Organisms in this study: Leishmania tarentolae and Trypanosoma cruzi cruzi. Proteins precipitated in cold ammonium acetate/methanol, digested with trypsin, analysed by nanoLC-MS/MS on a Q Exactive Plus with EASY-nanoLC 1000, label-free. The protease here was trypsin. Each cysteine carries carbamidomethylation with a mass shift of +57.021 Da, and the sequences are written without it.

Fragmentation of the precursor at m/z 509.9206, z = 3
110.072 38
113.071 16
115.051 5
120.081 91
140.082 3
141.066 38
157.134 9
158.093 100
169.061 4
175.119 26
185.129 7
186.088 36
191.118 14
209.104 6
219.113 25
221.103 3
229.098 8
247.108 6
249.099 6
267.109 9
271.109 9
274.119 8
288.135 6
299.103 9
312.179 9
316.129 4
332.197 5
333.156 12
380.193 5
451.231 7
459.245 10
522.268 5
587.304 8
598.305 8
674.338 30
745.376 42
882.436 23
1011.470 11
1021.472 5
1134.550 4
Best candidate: NAFALEHASQFHR
Estimated confidence: almost certain
Modifications: none; Molecular formula: C68H98N22O19; Precursor error: +1.4 ppm; Bond coverage: 10 of 12; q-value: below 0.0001; Protein match: Uncharacterized protein (LtaPh_1612200, A0A640KCQ4); Protein's organism: Leishmania tarentolae; Residues whose order the peaks leave open: N1-A2, A4-L5
Explained peaks: a2 = 158.093; Imm-F = 120.081; y6 = 745.376; Imm-H = 110.072; b2 = 186.088; y5 = 674.338; y1 = 175.119; AF internal = 219.113; y7 = 882.436; AF-28 internal = 191.118; b3 = 333.156; y8 = 1011.470; y3 = 459.245; y2 = 312.179; AL-28 internal = 157.134; EH internal = 267.109; y10^2 = 598.305; y4 = 587.304; AL internal = 185.129; ALEH internal = 451.231; HA internal = 209.104; EH-18 internal = 249.099; FAL internal = 332.197; LEH internal = 380.193; b2-17 = 169.061; b3-17 = 316.129